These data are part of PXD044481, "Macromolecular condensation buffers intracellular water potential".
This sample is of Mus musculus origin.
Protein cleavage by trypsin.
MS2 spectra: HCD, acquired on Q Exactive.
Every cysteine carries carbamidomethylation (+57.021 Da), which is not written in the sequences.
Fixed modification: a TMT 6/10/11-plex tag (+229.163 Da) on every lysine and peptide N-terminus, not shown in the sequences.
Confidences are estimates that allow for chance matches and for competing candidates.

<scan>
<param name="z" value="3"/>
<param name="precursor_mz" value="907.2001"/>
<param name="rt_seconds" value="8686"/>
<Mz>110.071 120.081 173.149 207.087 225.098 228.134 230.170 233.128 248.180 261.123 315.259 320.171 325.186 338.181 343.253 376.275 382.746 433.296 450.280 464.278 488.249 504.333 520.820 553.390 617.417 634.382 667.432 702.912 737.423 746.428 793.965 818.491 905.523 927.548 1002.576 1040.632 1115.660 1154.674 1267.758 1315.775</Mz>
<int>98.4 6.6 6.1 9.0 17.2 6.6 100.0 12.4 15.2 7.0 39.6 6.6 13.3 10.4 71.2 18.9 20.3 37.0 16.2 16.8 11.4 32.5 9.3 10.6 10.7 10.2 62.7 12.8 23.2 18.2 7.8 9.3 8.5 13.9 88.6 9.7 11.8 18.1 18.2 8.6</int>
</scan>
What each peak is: y1 376.275, y2 433.296, y3 504.333, y4 617.417, y6 818.491, y7 905.523, y8 1002.576, y9 1115.660, y11 1315.775, b1 343.253, b3 553.390, b4 667.432, b6 927.548, b7 1040.632, b8 1154.674, b9 1267.758, b10++ 702.912, b11++ 746.428, b11-H2O++ 737.423, b12-H2O++ 793.965, a1 315.259, HS-H2O internal 207.087, HS internal 225.098, LN internal 228.134, PY-CO internal 233.128, PY internal 261.123, LHS-H2O internal 320.171, PLN internal 325.186, LHS internal 338.181, LNPY internal 488.249, H immonium 110.071, tag ion 230.170
Candidates, best first:
#1 IPLNPYLNLHSLLPSSNLAGK, 0.99
Molecular formula: C120[13C]8H209N29[15N]2O33
Calculated mass: 2718.5838 Da
Precursor mass error: -2.0 ppm
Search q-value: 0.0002
Observed mass: 2718.578 Da
Residues the ladder does not order: P2-L3, P5-Y6, S16-N17